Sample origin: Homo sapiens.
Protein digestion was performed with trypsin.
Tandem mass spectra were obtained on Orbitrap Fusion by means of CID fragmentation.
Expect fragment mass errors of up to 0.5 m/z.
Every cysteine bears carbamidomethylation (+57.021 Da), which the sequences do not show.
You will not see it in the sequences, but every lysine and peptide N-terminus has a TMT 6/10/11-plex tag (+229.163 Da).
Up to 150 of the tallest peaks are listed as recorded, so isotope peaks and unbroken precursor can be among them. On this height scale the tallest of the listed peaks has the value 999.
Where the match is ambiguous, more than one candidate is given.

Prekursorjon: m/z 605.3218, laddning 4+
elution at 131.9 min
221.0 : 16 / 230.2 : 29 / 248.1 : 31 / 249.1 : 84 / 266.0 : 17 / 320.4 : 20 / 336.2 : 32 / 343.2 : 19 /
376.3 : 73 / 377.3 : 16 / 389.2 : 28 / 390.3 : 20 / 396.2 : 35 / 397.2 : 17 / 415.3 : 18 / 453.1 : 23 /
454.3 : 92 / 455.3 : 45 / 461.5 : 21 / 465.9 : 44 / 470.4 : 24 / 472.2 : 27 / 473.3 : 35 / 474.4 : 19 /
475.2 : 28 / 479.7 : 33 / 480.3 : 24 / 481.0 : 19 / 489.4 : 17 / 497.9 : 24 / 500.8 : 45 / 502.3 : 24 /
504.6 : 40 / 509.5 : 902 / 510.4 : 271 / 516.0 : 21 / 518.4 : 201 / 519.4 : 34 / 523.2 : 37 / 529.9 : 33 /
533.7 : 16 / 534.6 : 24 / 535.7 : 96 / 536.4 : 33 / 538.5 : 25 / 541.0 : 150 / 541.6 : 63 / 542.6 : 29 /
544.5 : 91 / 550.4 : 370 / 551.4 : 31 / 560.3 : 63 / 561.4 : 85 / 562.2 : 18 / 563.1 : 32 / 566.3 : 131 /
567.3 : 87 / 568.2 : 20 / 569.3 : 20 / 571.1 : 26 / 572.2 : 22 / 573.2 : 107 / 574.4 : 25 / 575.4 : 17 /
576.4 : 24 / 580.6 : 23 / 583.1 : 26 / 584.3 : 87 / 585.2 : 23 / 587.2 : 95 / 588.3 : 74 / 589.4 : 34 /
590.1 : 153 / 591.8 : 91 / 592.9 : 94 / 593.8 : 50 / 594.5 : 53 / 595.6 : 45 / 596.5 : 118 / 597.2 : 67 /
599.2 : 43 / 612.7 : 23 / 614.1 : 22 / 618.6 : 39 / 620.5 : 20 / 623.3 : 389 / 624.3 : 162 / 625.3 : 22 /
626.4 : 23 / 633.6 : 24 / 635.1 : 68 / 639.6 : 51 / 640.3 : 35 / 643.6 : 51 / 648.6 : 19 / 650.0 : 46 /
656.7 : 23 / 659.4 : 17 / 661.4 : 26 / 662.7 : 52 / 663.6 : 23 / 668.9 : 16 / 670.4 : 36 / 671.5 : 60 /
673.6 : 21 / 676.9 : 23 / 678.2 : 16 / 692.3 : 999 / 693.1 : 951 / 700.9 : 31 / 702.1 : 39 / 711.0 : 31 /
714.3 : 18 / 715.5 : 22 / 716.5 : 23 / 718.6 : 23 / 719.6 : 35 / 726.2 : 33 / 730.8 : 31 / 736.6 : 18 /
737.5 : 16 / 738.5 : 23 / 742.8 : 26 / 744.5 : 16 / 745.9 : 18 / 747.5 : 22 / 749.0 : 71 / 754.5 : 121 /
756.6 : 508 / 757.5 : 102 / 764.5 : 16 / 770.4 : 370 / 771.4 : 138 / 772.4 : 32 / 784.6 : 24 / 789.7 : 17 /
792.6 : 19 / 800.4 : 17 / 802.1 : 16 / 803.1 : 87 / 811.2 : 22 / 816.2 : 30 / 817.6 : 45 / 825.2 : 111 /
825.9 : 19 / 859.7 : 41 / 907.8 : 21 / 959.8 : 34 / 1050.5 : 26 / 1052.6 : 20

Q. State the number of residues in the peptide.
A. The peptide is 15 residues long.

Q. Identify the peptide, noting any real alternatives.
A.
1) LEKEYFDQHFGPFFR (prob. 0.99)

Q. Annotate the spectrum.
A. 692.3 (b7++), 756.6 (b8++), 623.3 (y5), 770.4 (y6), 550.4 (b9+++), 518.4 (y8++), 624.3 (y5 isotope), 771.4 (y6 isotope), 566.3 (y4), 825.2 (b9++), 454.3 (y7++ or b2-H2O), 561.4 (b5++)

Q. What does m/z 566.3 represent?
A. m/z 566.3 is identified as y4, representing the last 4 residues (PFFR), charge 1+.

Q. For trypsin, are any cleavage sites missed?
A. The missed-cleavage count is 1, with no cut after K3.